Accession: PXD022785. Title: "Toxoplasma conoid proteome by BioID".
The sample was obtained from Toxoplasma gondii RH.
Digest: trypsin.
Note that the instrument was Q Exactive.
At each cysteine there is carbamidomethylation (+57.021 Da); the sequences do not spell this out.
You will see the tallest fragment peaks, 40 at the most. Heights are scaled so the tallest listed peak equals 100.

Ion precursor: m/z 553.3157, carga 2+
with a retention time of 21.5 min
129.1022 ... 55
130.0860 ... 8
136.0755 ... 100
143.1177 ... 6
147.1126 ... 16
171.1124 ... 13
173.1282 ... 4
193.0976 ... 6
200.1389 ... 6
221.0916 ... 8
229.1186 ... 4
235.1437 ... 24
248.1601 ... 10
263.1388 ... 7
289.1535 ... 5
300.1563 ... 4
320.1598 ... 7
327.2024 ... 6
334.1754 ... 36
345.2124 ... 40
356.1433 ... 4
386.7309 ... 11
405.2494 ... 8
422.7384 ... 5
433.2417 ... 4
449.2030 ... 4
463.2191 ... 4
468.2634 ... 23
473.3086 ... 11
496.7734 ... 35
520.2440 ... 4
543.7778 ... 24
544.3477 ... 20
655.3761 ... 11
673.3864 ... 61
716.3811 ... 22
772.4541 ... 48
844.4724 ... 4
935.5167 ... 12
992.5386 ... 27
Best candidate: LGYVEAKPTK, probability 99%
Modifications: none
Formula: C51H84N12O15
Mass error: -1.0 ppm
Matched intensity: 90%
Cleavages seen: 9 of 9
Neutral mass: 1104.617 Da
Marked peaks: 136.08 [imm Y], 673.39 [y6], 129.10 [y1-H2O], 772.45 [y7], 345.21 [y3], 334.18 [b3], 496.77 [y9^2+], 992.54 [y9], 235.14 [int(YV-CO)], 468.26 [y8^2+], 544.35 [y5], 147.11 [y1], 171.11 [b2], 935.52 [y8], 655.38 [y6-H2O], 386.73 [y7^2+], 473.31 [y4], 248.16 [y2], 130.09 [y1-NH3], 221.09 [int(GY)], 405.25 [a4], 263.14 [int(YV)], 320.16 [int(GYV)], 200.14 [int(AK)], 193.10 [int(GY-CO)], 143.12 [a2], 327.20 [y3-H2O], 229.12 [int(VE)], 433.24 [b4], 463.22 [int(YVEA)], 300.16 [int(VEA)], 449.20 [int(GYVE)]